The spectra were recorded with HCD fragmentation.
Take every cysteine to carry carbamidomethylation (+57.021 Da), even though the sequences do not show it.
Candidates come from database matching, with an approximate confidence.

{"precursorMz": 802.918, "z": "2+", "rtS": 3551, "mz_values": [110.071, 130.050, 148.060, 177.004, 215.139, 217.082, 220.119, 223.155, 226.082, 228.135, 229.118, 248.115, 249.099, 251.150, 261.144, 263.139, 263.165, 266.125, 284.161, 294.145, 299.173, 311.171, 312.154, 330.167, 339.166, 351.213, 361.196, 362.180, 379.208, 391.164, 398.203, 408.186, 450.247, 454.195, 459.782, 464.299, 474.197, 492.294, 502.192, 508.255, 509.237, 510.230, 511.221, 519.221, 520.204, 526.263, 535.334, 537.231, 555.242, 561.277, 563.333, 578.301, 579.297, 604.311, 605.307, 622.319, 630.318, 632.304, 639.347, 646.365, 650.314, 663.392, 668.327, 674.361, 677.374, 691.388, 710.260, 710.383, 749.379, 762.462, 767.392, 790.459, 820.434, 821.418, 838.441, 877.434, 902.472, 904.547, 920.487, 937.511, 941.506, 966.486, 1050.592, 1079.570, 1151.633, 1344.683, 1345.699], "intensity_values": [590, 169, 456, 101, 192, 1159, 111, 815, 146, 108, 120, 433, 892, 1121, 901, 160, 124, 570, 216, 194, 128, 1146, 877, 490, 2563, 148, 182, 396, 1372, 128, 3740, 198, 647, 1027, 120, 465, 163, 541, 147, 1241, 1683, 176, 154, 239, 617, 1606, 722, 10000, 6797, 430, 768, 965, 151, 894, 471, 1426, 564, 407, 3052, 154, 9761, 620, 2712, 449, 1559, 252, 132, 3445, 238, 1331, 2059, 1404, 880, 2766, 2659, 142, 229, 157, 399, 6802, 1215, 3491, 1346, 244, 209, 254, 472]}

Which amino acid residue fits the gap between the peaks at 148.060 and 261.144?
The residue matching the gap of 113.084 is leucine or isoleucine (L/I), residue mass 113.084.

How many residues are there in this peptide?
14 amino acid residues.

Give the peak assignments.
110.07 -> imm. H | 130.05 -> y1-H2O | 148.06 -> y1 | 215.14 -> int(TI) | 217.08 -> int(DT) | 223.16 -> int(HI-CO) | 226.08 -> b2 | 228.14 -> int(NL) | 229.12 -> int(LD) | 251.15 -> int(HI) | 261.14 -> y2 | 266.13 -> int(QH) | 299.17 -> int(VQA) | 311.17 -> a3 | 312.15 -> int(LDT-H2O) | 330.17 -> int(LDT) | 339.17 -> b3 | 379.21 -> int(IQH) | 398.20 -> y3 | 450.25 -> int(AIQH) | 454.20 -> b4 | 492.29 -> int(IQHI) | 508.26 -> y4-H2O | 509.24 -> y4-NH3 | 526.26 -> y4 | 537.23 -> b5-H2O | 555.24 -> b5 | 622.32 -> y5-NH3 | 639.35 -> y5 | 650.31 -> b6-H2O | 668.33 -> b6 | 710.38 -> y6 | 749.38 -> b7-H2O | 767.39 -> b7 | 820.43 -> y7-H2O | 821.42 -> y7-NH3 | 838.44 -> y7 | 877.43 -> b8-H2O | 920.49 -> y8-NH3 | 937.51 -> y8 | 966.49 -> b9 | 1050.59 -> y9 | 1079.57 -> b10 | 1151.63 -> y10 | 1344.68 -> b12

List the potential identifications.
[-17.0265]-QNLDTIVQAIQHIE - very high, 99%

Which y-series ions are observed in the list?
y1, y2, y3, y4, y5, y6, y7, y8, y9 and y10.

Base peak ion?
You are looking at b5-H2O at m/z 537.231, which corresponds to the first 5 residues (QNLDT), charge 1+ after loss of water.

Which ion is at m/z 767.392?
Identity of m/z 767.392: b7 - the first 7 residues (QNLDTIV), charge 1+.

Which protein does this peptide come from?
Transcription factor AP-4 (TFAP4, Q01664), residues 267 to 280.